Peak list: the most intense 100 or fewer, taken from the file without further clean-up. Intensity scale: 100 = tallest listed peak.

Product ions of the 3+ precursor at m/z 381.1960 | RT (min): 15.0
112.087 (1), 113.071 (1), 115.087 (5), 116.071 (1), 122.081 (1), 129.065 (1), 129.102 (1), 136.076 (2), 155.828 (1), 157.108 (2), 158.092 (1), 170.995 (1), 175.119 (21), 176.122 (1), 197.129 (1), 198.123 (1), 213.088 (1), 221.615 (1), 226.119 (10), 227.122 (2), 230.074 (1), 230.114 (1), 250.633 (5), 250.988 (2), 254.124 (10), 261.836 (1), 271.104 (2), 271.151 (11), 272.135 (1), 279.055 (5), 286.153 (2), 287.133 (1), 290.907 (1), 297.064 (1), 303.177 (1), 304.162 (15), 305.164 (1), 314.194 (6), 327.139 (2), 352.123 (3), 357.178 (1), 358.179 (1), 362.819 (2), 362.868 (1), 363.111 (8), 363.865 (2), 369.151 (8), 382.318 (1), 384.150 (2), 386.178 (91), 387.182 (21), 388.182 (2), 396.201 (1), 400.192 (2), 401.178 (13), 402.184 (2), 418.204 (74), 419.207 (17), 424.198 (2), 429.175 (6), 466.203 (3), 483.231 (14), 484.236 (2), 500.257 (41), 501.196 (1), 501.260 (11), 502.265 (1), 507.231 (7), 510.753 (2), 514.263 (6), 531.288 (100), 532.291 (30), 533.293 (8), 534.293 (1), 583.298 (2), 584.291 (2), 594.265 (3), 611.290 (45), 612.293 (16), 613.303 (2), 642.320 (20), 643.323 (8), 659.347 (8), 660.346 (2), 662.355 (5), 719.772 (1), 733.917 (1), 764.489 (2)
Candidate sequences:
1. NRDPQLNER	0.99
PTMs: none; Formula: C45H76N18O17; Calculated monoisotopic mass: 1140.5636 Da; Explained intensity: 79%; Backbone bonds with an ion: 8 of 8; Order taken from the database: none
Fragment annotation: y4 = 531.288, b3 = 386.178, y3 = 418.204, b5 = 611.290, y4 isotope = 532.291, b3 isotope = 387.182, y1 = 175.119, y5-NH3 = 642.320, y3 isotope = 419.207, b5 isotope = 612.293, y2 = 304.162, b4 = 483.231, y3-NH3 = 401.178, b2 = 271.151, int PQ = 226.119, b2-NH3 = 254.124, y5 = 659.347, y5-NH3 isotope = 643.323, b3-NH3 = 369.151, y4 2nd isotope = 533.293, y8(2+) = 514.263, b4-NH3 = 466.203, b5-NH3 = 594.265, y2-H2O = 286.153, y5 isotope = 660.346, int PQ isotope = 227.122, a5 = 583.298, b4 isotope = 484.236, y3-NH3 isotope = 402.184, y3-H2O = 400.192, y1-H2O = 157.108, b3 2nd isotope = 388.182, y2-NH3 = 287.133, int LNE = 357.178, y2 isotope = 305.164, y4 3rd isotope = 534.293, int PQ-CO = 198.123, int RD = 272.135, int DP = 213.088, y1 isotope = 176.122, immonium R-NH3 = 112.087, y1-NH3 = 158.092

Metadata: The sample was sourced from Homo sapiens. The digestion used trypsin. The fragments were produced by HCD.